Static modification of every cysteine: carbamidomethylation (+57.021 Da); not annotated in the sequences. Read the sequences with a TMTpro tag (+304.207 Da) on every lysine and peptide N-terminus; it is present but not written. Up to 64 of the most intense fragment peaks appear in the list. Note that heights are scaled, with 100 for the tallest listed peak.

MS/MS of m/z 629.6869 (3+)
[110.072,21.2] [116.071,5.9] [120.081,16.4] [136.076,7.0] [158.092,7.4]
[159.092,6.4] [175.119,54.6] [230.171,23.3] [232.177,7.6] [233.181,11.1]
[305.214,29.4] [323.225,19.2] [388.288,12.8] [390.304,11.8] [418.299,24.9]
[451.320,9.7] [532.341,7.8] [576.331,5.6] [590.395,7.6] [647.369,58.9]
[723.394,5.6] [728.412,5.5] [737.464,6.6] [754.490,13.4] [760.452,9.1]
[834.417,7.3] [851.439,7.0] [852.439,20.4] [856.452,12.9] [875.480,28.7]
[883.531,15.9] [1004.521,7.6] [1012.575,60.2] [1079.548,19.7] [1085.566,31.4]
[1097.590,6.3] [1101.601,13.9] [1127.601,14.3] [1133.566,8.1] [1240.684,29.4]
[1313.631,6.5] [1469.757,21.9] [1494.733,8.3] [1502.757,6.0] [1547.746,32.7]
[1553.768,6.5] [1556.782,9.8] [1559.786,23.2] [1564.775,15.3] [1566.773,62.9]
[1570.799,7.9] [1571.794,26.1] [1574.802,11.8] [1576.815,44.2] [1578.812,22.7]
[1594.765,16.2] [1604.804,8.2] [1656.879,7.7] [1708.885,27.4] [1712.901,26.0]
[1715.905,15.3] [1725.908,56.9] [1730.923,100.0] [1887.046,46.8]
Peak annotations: y1 (175.119), y3 (754.490), y4 (883.531), y5 (1012.575), y6 (1127.601), y7 (1240.684), y9 (1469.757), b1 (418.299), b2 (532.341), b3 (647.369), b4 (760.452), b5 (875.480), b6 (1004.521), b7 (1133.566), y1-NH3 (158.092), y2-NH3 (590.395), y3-NH3 (737.464), a1 (390.304), prec (1887.046), F immonium (120.081), tag ion (305.214)
Candidate: LNDIDEEFKR
Conf.: 99%
Modified residues: only the fixed ones | Precursor mass error: -0.3 ppm | Explained intensity: 37% | Bond coverage: 8 of 9 | Neutral mass: 1886.039 Da | Residues whose order the peaks leave open: F8-K9

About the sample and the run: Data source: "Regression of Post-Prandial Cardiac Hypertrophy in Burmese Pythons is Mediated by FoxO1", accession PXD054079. Origin (species): Python bivittatus. Proteins were subjected to digestion with trypsin. Acquired on Q Exactive HF-X. The peak lists were processed by MaxQuant, which moves fragments of known charge to their 1+ m/z.